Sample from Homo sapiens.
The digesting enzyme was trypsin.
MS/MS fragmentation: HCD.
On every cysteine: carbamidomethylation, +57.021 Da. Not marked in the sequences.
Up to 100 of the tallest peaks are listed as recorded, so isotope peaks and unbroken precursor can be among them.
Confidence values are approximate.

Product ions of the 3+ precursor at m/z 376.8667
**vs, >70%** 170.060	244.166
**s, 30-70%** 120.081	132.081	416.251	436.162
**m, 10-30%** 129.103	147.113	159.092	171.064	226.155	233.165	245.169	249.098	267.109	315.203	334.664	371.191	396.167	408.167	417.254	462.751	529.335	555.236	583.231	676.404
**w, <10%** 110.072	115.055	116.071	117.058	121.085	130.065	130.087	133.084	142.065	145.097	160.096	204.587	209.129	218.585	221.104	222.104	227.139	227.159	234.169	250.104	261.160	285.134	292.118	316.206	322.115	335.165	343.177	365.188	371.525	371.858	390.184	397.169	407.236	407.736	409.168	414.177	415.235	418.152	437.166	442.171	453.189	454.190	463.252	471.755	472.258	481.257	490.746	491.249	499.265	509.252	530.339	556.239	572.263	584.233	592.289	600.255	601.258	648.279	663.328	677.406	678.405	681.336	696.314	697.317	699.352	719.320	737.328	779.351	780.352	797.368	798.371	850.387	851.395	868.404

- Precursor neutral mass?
  In daltons, 1127.578, from (m/z − 1.00728) × 3.

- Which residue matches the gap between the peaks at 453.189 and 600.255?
  The difference is 147.066, which corresponds to phenylalanine (F), residue mass 147.068.

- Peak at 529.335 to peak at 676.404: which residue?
  The step is 147.069; phenylalanine (F) has residue mass 147.068 and matches it.

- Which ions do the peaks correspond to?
  - 147.113: y1 +K
- 244.166: y2 +P
- 315.203: y3 +A
- 416.251: y4 +T
- 529.335: y5 +I
- 676.404: y6 +F
- 407.236: y7^2+ +H
- 471.755: y8^2+ +E
- 453.189: b3 +WEH
- 600.255: b4 +F
- 129.103: y1-18
- 130.087: y1-17
- 226.155: y2-18
- 227.139: y2-17
- 462.751: y8-18^2+
- 572.263: a4
- 371.191: precursor-17^3+
- 233.165: internal FI-28
- 249.098: internal EH-18
- 261.160: internal FI
- 267.109: internal EH
- 285.134: internal HF
- 396.167: internal EHF-18
- 414.177: internal EHF
- 499.265: internal HFIT
- 110.072: immonium H
- 120.081: immonium F
- 159.092: immonium W
- 121.085: immonium F iso1
- 160.096: immonium W iso1
- 227.159: y2-18 iso1
- 234.169: internal FI-28 iso1
- 245.169: y2 iso1
- 250.104: internal EH-18 iso1
- 316.206: y3 iso1
- 371.525: precursor-17^3+ iso1
- 371.858: precursor-17^3+ iso2
- 397.169: internal EHF-18 iso1
- 407.736: y7^2+ iso1
- 417.254: y4 iso1
- 454.190: b3 iso1
- 463.252: y8-18^2+ iso1
- 472.258: y8^2+ iso1
- 530.339: y5 iso1
- 601.258: b4 iso1
- 677.406: y6 iso1
- 678.405: y6 iso2

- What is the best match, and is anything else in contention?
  {"WEHFITAPK": "99%"}

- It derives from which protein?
  Coiled-coil domain-containing protein 60 (CCDC60, Q8IWA6), residues 208 to 216.

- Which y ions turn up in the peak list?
  y1, y2, y3, y4, y5, y6, y7 and y8.